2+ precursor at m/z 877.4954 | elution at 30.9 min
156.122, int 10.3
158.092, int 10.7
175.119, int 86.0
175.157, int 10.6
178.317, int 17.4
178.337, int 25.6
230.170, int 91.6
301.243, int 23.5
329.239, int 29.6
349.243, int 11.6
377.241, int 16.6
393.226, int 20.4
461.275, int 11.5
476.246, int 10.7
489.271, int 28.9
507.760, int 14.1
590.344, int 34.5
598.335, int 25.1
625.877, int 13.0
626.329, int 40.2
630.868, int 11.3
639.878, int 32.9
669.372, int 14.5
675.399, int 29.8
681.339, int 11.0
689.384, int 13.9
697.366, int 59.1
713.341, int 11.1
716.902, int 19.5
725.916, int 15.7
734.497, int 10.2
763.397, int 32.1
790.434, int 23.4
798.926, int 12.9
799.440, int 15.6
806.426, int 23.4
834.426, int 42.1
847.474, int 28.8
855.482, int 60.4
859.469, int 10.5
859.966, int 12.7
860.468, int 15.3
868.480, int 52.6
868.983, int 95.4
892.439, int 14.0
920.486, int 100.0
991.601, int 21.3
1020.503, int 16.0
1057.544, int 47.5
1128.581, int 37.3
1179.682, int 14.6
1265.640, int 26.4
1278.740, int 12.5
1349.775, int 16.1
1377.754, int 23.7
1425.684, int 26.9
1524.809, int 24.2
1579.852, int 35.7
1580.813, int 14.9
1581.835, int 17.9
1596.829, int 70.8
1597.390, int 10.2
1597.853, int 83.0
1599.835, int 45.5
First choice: [TMT6plex]-FK[TMT6plex]QESTVATER [secure, 99%]
Molecular formula: C71[13C]8H130N18[15N]2O24
Precursor error: -0.8 ppm
Matched intensity: 41%
Bond coverage: 9 of 10
Taxon: Homo sapiens
Assignments:
156.122, int 10.3 = n/a
158.092, int 10.7 = y_1-NH3
175.119, int 86.0 = y_1
175.157, int 10.6 = n/a
178.317, int 17.4 = n/a
178.337, int 25.6 = n/a
230.170, int 91.6 = cleaved tag
301.243, int 23.5 = n/a
329.239, int 29.6 = n/a
349.243, int 11.6 = a_1
377.241, int 16.6 = b_1
393.226, int 20.4 = n/a
461.275, int 11.5 = n/a
476.246, int 10.7 = y_4
489.271, int 28.9 = n/a
507.760, int 14.1 = n/a
590.344, int 34.5 = b_6^2
598.335, int 25.1 = n/a
625.877, int 13.0 = n/a
626.329, int 40.2 = n/a
630.868, int 11.3 = b_7-H2O^2
639.878, int 32.9 = b_7^2
669.372, int 14.5 = n/a
675.399, int 29.8 = b_8^2
681.339, int 11.0 = n/a
689.384, int 13.9 = y_10^2
697.366, int 59.1 = n/a
713.341, int 11.1 = n/a
716.902, int 19.5 = b_9-H2O^2
725.916, int 15.7 = b_9^2
734.497, int 10.2 = b_2
763.397, int 32.1 = y_7
790.434, int 23.4 = b_10^2
798.926, int 12.9 = n/a
799.440, int 15.6 = n/a
806.426, int 23.4 = n/a
834.426, int 42.1 = n/a
847.474, int 28.8 = n/a
855.482, int 60.4 = n/a
859.469, int 10.5 = n/a
859.966, int 12.7 = n/a
860.468, int 15.3 = n/a
868.480, int 52.6 = precursor-H2O^2
868.983, int 95.4 = precursor-NH3^2
892.439, int 14.0 = y_8
920.486, int 100.0 = n/a
991.601, int 21.3 = b_4
1020.503, int 16.0 = y_9
1057.544, int 47.5 = n/a
1128.581, int 37.3 = n/a
1179.682, int 14.6 = b_6
1265.640, int 26.4 = n/a
1278.740, int 12.5 = b_7
1349.775, int 16.1 = b_8
1377.754, int 23.7 = y_10
1425.684, int 26.9 = n/a
1524.809, int 24.2 = n/a
1579.852, int 35.7 = b_10
1580.813, int 14.9 = n/a
1581.835, int 17.9 = n/a
1596.829, int 70.8 = n/a
1597.390, int 10.2 = n/a
1597.853, int 83.0 = n/a
1599.835, int 45.5 = n/a
Probable second peptide in the scan: [TMT6plex]-VC[Carbamidomethyl]HAHPTLSEAFR (2+, m/z 877.45): y_3 (393.23), b_2 (489.27), b_3 (626.33), b_4 (697.37), b_5 (834.43), y_8 (920.49), y_9 (1057.54), y_10 (1128.58), y_11 (1265.64)

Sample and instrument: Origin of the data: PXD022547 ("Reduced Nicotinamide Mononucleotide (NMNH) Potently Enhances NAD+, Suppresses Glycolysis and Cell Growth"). Origin (species): Homo sapiens. Proteins extracted in 8 M urea, reduced, alkylated, trypsin digested 14 h, TMT sixplex labelled, pooled, desalted, HPLC fractionated; nano-LC-MS/MS on Orbitrap Fusion Lumos in data-dependent acquisition. Sample conditions: material: cultured cells. The protein sample was treated with trypsin for digestion. The fragmentation method was HCD, and the measurements were made on Orbitrap Fusion Lumos.